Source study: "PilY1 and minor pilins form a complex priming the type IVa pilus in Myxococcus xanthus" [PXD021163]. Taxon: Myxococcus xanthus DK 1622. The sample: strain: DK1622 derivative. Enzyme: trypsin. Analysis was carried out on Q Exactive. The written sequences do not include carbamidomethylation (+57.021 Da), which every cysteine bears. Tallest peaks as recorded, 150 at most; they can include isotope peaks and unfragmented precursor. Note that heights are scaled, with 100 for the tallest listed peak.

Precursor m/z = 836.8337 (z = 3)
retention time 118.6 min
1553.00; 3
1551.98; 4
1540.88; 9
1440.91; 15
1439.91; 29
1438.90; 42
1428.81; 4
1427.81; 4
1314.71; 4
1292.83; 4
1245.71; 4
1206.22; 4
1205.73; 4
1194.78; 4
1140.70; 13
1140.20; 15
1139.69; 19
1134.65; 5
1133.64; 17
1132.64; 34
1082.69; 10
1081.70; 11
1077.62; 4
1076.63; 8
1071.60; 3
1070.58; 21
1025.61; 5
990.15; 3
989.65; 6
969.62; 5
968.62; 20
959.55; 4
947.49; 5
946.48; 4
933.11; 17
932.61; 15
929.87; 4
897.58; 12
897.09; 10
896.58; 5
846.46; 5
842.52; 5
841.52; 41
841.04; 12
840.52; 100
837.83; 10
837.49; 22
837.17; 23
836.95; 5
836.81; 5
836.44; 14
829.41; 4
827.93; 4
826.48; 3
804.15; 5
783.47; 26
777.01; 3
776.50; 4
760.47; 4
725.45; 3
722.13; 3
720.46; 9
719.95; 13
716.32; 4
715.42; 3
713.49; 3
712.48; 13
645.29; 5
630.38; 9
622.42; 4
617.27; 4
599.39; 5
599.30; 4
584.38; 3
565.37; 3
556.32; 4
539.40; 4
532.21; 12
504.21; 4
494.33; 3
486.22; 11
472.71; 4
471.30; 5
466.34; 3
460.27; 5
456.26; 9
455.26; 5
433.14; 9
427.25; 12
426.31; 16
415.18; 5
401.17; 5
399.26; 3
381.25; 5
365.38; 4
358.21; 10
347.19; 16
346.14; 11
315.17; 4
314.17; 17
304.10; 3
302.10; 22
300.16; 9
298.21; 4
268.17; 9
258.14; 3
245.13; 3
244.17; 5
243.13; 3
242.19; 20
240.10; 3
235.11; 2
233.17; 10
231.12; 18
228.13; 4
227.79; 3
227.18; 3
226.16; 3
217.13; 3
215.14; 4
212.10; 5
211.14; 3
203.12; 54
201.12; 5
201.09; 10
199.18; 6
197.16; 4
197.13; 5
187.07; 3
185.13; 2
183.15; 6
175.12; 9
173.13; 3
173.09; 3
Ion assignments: y3 at 347.19; y4 at 460.27; y6 at 630.38; y8 at 840.52; y9 at 968.62; y10 at 1081.70; y11 at 1194.78; y13 at 1438.90; y13(2+) at 719.95; y14 at 1551.98; y14(2+) at 776.50; y16(2+) at 897.09; y17(2+) at 932.61; y21(2+) at 1139.69; b2 at 231.12; b3 at 346.14; b5 at 532.21; b6 at 645.29; b7 at 716.32; b8 at 829.41; b10 at 1070.58; b12 at 1314.71; b13 at 1427.81; b14 at 1540.88; y2-H2O at 258.14; y7-H2O at 725.45; b15-NH3(2+) at 826.48; a2 at 203.12; a5 at 504.21; int AE-CO at 173.09; int LP-CO at 183.15; int IA at 185.13; int GE at 187.07; int LL-CO at 199.18; int AE at 201.09; int LP at 211.14; int EI-CO at 215.14; int KP at 226.16; int LL at 227.18; int LK at 242.19; int EI at 243.13; int PLG at 268.17; int IAL at 298.21; int GEI at 300.16; int DGE at 302.10; int MDG at 304.10; int EIA at 314.17; int LPF at 358.21; int PLGL at 381.25; int DGEI at 415.18; int IALK at 426.31; int EIAL at 427.25; int MDGE at 433.14; int LPFL at 471.30; int PLGLI at 494.33; int PLGLIA at 565.37; int PFLLK at 599.39; y13(2+) iso1 at 720.46; y14(2+) iso1 at 777.01; y8 iso1 at 841.52; y8 iso2 at 842.52; y16(2+) iso1 at 897.58; y17(2+) iso1 at 933.11; y10 iso1 at 1082.69; y21(2+) iso1 at 1140.20; y21(2+) iso2 at 1140.70; b13 iso1 at 1428.81; y13 iso1 at 1439.91; y13 iso2 at 1440.91; y14 iso1 at 1553.00
Sequences that fit:
* VMDGEIALKLPFLLKPLGLIAEK (confidence 99%)
Modified residues: none; Monoisotopic mass: 2507.4801 Da; Explained intensity: 66%; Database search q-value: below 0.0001; Protein: Uncharacterized protein (MXAN_2526, Q1D9C8); Organism: Myxococcus xanthus; Neutral mass: 2507.479 Da; Residues the ladder does not order: V1-M2, G4-E5, P11-F12, P16-L17, G18-L19, A21-K23